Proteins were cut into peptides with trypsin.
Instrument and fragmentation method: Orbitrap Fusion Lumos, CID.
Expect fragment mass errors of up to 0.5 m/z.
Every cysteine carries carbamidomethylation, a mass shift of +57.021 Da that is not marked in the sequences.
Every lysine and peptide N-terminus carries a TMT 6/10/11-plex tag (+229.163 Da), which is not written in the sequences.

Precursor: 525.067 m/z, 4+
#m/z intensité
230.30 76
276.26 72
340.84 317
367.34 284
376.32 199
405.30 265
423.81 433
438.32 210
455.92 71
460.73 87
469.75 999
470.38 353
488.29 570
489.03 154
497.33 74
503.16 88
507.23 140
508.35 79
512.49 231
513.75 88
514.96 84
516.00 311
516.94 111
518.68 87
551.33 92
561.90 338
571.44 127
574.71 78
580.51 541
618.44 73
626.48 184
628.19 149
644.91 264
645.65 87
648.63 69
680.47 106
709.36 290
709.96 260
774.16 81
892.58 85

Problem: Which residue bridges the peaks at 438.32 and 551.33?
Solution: gap=113.01; residue=leucine or isoleucine (L/I); residue mass=113.08

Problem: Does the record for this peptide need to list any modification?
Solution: No, nothing to report.

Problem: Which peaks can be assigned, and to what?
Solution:
376.32	y1
367.34	y2^2
423.81	y3^2
488.29	y4^2
580.51	y6^2
644.91	y7^2
709.36	y8^2
774.16	y9^2
438.32	b2
551.33	b3
276.26	b3^2
680.47	b4
340.84	b4^2
405.30	b5^2
469.75	b6^2
561.90	b8^2
626.48	b9^2
574.71	b11^3
571.44	y6-H2O^2
460.73	b6-H2O^2

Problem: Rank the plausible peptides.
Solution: AHLEEEIAELKK [99%]

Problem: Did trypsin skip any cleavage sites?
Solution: Cleavage was missed after K11, for a total of 1.

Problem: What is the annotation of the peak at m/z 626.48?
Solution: The ion b9^2 gives the peak at m/z 626.48; it corresponds to the first 9 residues (AHLEEEIAE), charge 2+.

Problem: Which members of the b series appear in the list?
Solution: b2, b3, b4, b5, b6, b8, b9 and b11.

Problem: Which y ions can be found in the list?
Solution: y1, y2, y3, y4, y6, y7, y8 and y9.